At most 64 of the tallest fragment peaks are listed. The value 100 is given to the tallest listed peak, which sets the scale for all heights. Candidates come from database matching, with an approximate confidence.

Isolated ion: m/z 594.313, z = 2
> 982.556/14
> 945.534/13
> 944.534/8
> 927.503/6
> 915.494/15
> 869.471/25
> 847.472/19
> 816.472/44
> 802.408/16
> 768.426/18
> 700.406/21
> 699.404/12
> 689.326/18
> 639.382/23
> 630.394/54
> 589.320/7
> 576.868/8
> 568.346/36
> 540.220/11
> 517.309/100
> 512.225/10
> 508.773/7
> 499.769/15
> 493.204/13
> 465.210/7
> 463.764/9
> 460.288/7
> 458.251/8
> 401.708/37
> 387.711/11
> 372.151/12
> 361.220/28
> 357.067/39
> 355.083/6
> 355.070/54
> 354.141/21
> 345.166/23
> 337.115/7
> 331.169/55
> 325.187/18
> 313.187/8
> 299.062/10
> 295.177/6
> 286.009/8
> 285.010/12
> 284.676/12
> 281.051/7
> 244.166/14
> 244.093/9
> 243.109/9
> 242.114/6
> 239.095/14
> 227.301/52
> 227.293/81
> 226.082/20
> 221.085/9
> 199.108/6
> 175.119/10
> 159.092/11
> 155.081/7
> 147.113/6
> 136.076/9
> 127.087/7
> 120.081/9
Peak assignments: immonium W at 159.09; y1 at 175.12; b2-18 at 226.08; b2 at 244.09; b3-18 at 354.14; y3 at 361.22; b3 at 372.15; y4 at 460.29; y8-18(2+) at 463.76; y5 at 517.31; b4-18 at 540.22; y6 at 630.39; y7 at 816.47; y8-17 at 927.50; y8 at 944.53
Sequence: ENQWLGVSVR
Confidence in the match: very high
Competing matches: none
Modified residues: none
Share of listed intensity explained: 29%
Cleavages seen: 7 of 9
Neutral mass: 1186.611 Da

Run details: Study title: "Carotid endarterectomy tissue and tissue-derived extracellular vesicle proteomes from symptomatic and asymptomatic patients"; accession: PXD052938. The sample was taken from Homo sapiens. Tissue was pulverised and extracted in RIPA buffer. EVs were isolated by collagenase digestion, size exclusion chromatography and density gradient ultracentrifugation. Digestion used the PreOmics iST kit (Lys-C/trypsin). Label-free LC-MS/MS was run on an Orbitrap Exploris 480. Proteins were proteolysed with trypsin. MS2 spectra: HCD, acquired on Orbitrap Exploris 480.